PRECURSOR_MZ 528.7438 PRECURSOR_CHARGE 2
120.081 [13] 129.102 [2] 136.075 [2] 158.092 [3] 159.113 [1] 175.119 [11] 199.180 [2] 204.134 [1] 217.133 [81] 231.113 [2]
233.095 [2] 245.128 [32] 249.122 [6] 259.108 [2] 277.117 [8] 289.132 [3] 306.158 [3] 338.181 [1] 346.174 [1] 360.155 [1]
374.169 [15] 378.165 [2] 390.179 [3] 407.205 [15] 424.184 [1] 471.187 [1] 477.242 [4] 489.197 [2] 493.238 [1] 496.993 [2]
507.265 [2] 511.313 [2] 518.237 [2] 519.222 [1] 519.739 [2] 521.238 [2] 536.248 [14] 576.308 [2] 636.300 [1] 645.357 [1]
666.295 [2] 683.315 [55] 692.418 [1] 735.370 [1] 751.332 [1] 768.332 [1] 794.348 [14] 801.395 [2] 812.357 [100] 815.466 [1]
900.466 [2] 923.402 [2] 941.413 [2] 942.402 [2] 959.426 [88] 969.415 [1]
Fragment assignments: imm(F) = 120.081, y1-NH3 = 158.092, y1 = 175.119, a2 = 217.133, internal TM = 233.095, b2 = 245.128, internal FE-CO = 249.122, internal FE-H2O = 259.108, internal FE = 277.117, y2-NH3 = 289.132, y2 = 306.158, a3 = 346.174, internal FET-H2O = 360.155, b3 = 374.169, internal FET = 378.165, y3-NH3 = 390.179, y3 = 407.205, internal FEF = 424.184, y4-H2O = 518.237, y4-NH3 = 519.222, prec-H2O(2+) = 519.739, b4 = 521.238, y4 = 536.248, y5-NH3 = 666.295, y5 = 683.315, b6 = 751.332, y6-H2O = 794.348, y6 = 812.357, y7-H2O = 941.413, y7-NH3 = 942.402, y7 = 959.426
Best hit: PFEFETMR (0.99)
Modified residues: none | Chemical formula: C48H69N11O14S | Mass error: -1.5 ppm | Matched intensity: 92% | Bonds covered: 7 of 7 | Taxon: Homo sapiens | Observed mass: 1055.473 Da | Order not shown by the fragments: none

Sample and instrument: The sample was taken from Homo sapiens. Proteolysis: trypsin. Precursors were fragmented using HCD.